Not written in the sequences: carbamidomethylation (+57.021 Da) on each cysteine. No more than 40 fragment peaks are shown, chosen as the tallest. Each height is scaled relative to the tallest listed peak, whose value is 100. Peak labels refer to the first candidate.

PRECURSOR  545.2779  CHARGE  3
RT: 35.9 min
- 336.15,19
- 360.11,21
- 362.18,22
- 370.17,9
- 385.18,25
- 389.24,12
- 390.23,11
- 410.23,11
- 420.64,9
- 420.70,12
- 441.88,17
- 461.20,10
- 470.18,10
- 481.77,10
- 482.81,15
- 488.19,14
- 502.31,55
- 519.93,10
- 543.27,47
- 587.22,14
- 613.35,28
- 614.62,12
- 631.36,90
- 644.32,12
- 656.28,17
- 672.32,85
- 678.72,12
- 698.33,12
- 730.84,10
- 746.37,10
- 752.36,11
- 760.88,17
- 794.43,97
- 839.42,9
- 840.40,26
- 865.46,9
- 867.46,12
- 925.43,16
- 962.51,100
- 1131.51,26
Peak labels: b7^2+ = 385.18, y3 = 389.24, b4-H2O = 410.23, b8^2+ = 420.70, int(EPAY) = 461.20, y8^2+ = 481.77, int(KDDE) = 488.19, y4 = 502.31, b5 = 543.27, y5-H2O = 613.35, y5 = 631.36, a6 = 644.32, b6 = 672.32, y13-NH3^2+ = 752.36, y13^2+ = 760.88, y6 = 794.43, b8 = 840.40, y7 = 865.46, y8 = 962.51
Suggested sequence: LAKDDEPAYEILEK
Probability: 99%
Mods: none
Theoretical neutral mass: 1632.8247 Da
Precursor error: -7.8 ppm
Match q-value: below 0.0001
Observed mass: 1632.812 Da
Order taken from the database: A2-D5, L12-K14

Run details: Protease used: trypsin.